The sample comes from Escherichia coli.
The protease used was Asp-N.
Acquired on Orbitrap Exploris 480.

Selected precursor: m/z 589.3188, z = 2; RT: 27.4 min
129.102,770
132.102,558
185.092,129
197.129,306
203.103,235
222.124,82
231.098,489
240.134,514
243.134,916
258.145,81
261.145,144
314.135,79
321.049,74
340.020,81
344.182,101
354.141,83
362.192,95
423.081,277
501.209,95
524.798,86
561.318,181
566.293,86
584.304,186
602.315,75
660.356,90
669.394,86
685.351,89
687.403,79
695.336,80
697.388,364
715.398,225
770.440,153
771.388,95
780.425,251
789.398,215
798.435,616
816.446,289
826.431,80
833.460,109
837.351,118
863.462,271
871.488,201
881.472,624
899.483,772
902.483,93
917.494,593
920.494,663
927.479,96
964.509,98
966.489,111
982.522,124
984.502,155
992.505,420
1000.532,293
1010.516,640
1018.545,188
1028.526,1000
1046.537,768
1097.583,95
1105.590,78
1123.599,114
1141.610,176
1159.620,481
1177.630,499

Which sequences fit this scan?
EKSKELTTEI
Reliability: firm

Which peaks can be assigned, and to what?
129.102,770 ?
132.102,558 y1
185.092,129 TT-H2O internal
197.129,306 ?
203.103,235 TT internal
222.124,82 ?
231.098,489 TE internal
240.134,514 b2-H2O
243.134,916 y2-H2O
258.145,81 b2
261.145,144 y2
314.135,79 ?
321.049,74 ?
340.020,81 ?
344.182,101 y3-H2O
354.141,83 ?
362.192,95 y3
423.081,277 ?
501.209,95 ?
524.798,86 y9^2
561.318,181 ?
566.293,86 ?
584.304,186 b5-H2O
602.315,75 b5
660.356,90 ?
669.394,86 ?
685.351,89 ?
687.403,79 a6
695.336,80 ?
697.388,364 b6-H2O
715.398,225 b6
770.440,153 ?
771.388,95 ?
780.425,251 ?
789.398,215 ?
798.435,616 b7-H2O
816.446,289 b7
826.431,80 ?
833.460,109 y7
837.351,118 ?
863.462,271 ?
871.488,201 ?
881.472,624 ?
899.483,772 b8-H2O
902.483,93 y8-H2O
917.494,593 b8
920.494,663 y8
927.479,96 ?
964.509,98 ?
966.489,111 ?
982.522,124 ?
984.502,155 ?
992.505,420 ?
1000.532,293 ?
1010.516,640 ?
1018.545,188 a9
1028.526,1000 b9-H2O
1046.537,768 b9
1097.583,95 ?
1105.590,78 ?
1123.599,114 ?
1141.610,176 ?
1159.620,481 ?
1177.630,499 parent